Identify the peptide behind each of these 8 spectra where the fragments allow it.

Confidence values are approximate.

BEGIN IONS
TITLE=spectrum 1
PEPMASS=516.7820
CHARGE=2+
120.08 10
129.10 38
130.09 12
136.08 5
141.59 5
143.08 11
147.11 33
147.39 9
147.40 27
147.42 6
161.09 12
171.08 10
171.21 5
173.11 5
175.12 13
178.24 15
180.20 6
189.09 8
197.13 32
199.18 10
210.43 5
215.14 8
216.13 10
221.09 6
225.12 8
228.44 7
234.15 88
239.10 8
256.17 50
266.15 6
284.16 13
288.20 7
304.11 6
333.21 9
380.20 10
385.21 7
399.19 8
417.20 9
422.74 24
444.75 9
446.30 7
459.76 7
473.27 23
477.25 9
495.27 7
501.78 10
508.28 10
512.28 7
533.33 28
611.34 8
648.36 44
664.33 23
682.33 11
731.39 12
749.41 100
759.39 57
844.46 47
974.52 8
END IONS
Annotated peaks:
147.11: y1
234.15: y2
333.21: y3
446.30: y4
533.33: y5
648.36: y6
731.39: y7
422.74: y8++
473.27: y9++
189.09: b2
385.21: b4
129.10: y1-H2O
130.09: y1-NH3
216.13: y2-H2O
171.08: b2-H2O
284.16: b3-H2O
161.09: a2
197.13: LT(-h2o) internal
215.14: TL internal
399.19: LT(-h2o)DS internal
Possible sequences:
1. STLT(-h2o)DSLVSK | doubtful
2. ST(-h2o)LTDSLVSK | doubtful
3. S(-h2o)TLTDSLVSK | doubtful

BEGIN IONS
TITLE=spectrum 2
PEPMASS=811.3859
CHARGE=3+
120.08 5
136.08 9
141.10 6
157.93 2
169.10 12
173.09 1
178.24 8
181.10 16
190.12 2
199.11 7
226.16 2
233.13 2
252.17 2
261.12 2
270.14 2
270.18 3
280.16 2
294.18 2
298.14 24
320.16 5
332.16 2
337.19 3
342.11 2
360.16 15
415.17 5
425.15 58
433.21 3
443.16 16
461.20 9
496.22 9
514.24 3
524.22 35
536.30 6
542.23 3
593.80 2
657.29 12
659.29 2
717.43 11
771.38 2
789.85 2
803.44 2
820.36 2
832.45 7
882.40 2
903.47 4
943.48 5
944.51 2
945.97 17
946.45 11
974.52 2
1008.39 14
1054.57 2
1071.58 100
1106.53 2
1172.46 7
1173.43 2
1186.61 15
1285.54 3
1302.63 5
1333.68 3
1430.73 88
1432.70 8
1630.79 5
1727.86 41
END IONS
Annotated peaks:
717.43: y6
832.45: y7
974.52: y9
1071.58: y10
536.30: y10++
1186.61: y11
593.80: y11++
1333.68: y12
1430.73: y13
1630.79: y15
1727.86: y16
945.97: y17++
342.11: b3
443.16: b4
542.23: b5
771.38: y14-H2O++
425.15: b4-H2O
524.22: b5-H2O
415.17: a4
514.24: a5
141.10: PA-CO internal
169.10: PA internal
181.10: TP-H2O internal
199.11: TP internal
233.13: YP-CO internal
261.12: YP internal
298.14: PAE internal
332.16: YPA internal
360.16: PFD internal
461.20: YPAE internal
657.29: PAEPFD internal
120.08: immonium F
136.08: immonium Y
Possible sequences:
1. C(pyrocam)TPTVYPAEPFDPAADAETLRK | leaning

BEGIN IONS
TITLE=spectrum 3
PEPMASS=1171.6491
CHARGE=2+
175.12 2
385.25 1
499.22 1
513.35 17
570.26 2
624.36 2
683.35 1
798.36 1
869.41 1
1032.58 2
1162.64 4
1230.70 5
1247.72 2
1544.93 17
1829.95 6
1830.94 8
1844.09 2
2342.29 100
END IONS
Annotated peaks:
175.12: y1
385.25: y3
513.35: y4
1247.72: y11
624.36: y11++
1544.93: y14
1844.09: y17
499.22: b4
570.26: b5
683.35: b6
798.36: b7
869.41: b8
1829.95: b17
1230.70: y11-NH3
1162.64: p-H2O++
2342.29: p
1830.94: b17 M+1
Possible sequences:
1. C(pyrocam)LIEALDAILPPARPTDKPLR | doubtful

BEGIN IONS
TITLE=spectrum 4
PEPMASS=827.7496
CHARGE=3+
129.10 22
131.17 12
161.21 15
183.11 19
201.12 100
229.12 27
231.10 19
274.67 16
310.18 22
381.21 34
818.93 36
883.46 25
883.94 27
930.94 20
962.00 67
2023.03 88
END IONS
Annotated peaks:
310.18: y2
381.21: y3
818.93: y14++
883.46: y15++
2023.03: y18
229.12: b2
129.10: y1-H2O
201.12: a2
231.10: TE internal
Possible sequences:
1. EVTETGVELSNEERN(deam)LLSVAYK | tentative
2. EVTETGVELSN(deam)EERNLLSVAYK | doubtful

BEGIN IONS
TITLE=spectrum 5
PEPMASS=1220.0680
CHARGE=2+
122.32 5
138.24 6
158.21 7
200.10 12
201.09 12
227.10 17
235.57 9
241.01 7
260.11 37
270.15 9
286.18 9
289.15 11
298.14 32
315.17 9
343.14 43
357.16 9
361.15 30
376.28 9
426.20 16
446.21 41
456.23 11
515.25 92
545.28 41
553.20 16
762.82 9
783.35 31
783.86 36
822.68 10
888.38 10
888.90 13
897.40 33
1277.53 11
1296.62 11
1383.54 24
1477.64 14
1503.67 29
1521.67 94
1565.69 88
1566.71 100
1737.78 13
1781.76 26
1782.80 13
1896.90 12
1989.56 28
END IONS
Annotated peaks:
289.15: y3
515.25: y5
1296.62: y12
1565.69: y15
1781.76: y17
260.11: b2
361.15: b3
545.28: b5
1383.54: b13
200.10: y2-H2O
201.09: y2-NH3
343.14: b3-H2O
456.23: b4-H2O
286.18: TLA internal
298.14: PEA internal
426.20: PEAQ internal
446.21: C(cam)TLA internal
1566.71: y15 M+1
Possible sequences:
1. VC(cam)TLAITDPGDSDIITTLPEAQA, carrying a calcium ion in place of two protons (+37.947 Da) at an undetermined site | tentative

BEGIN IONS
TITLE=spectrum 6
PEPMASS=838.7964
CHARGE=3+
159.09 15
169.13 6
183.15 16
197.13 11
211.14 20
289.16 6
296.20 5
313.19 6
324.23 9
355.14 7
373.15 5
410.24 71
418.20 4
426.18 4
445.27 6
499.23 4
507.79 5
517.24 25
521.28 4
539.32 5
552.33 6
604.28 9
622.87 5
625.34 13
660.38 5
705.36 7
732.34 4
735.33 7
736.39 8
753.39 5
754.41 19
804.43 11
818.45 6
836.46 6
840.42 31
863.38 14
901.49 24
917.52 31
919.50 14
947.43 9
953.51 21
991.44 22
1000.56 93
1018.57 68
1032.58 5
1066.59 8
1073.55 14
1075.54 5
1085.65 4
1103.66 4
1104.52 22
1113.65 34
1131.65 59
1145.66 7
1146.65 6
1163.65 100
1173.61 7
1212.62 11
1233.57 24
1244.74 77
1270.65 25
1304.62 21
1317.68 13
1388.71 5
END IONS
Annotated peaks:
517.24: y4
732.34: y6
947.43: y8
1173.61: y10
1270.65: y11
197.13: b2
296.20: b3
660.38: b7
804.43: b9
917.52: b10
1018.57: b11
1131.65: b12
1244.74: b13
622.87: b13++
499.23: y4-H2O
919.50: y17-NH3++
1000.56: b11-H2O
1113.65: b12-H2O
169.13: a2
1103.66: a12
183.15: IP-CO internal
211.14: IP internal
324.23: IIP internal
539.32: PLLSQ internal
Possible sequences:
1. VPVIGGHSGITIIPLLSQSQPP(ox)C(cam)K | doubtful
2. VPVIGGHSGITIIPLLSQSQP(ox)PC(cam)K | doubtful

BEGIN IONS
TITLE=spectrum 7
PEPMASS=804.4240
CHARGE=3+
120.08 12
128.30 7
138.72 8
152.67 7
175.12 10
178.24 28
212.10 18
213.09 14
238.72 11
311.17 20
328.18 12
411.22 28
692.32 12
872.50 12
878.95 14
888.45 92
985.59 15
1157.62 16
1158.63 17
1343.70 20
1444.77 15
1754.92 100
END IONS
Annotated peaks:
175.12: y1
872.50: y8
985.59: y9
1157.62: y11
1343.70: y12
1444.77: y13
1754.92: y16
213.09: b2-H2O
411.22: b4-H2O
212.10: PN internal
311.17: VPN internal
328.18: VVE internal
Possible sequences:
1. ETVVEVPNVTWGDIGGLQN(deam)VKR | leaning
2. ETVVEVPNVTWGDIGGLQ(deam)NVKR | doubtful

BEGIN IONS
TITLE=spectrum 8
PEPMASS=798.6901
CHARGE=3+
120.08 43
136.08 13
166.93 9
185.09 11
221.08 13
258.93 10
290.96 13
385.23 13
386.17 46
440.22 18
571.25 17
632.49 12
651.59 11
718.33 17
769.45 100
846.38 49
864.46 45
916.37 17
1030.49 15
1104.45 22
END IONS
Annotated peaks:
386.17: y3
916.37: y8
1104.45: y10
571.25: b5
718.33: b6
846.38: b7
1030.49: b9
185.09: PS internal
120.08: immonium F
Possible sequences:
1. C(cam)PEALFQPSFLGMEAC(cam)GIHET | fairly confident
Mass error: -0.2 ppm; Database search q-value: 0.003; Cleavage: one end was not made by the enzyme

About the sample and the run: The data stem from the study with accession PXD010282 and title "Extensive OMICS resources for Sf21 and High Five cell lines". Species listed for the study: Spodoptera frugiperda and Trichoplusia ni. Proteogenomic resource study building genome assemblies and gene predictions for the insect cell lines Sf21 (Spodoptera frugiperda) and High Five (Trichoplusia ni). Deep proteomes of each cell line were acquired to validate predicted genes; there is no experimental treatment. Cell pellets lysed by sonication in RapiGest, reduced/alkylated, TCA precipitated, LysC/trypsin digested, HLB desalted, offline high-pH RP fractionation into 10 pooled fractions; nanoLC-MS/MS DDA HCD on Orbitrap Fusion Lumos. enzyme=trypsin. Charge deconvolution was applied to those fragments whose charge was readable.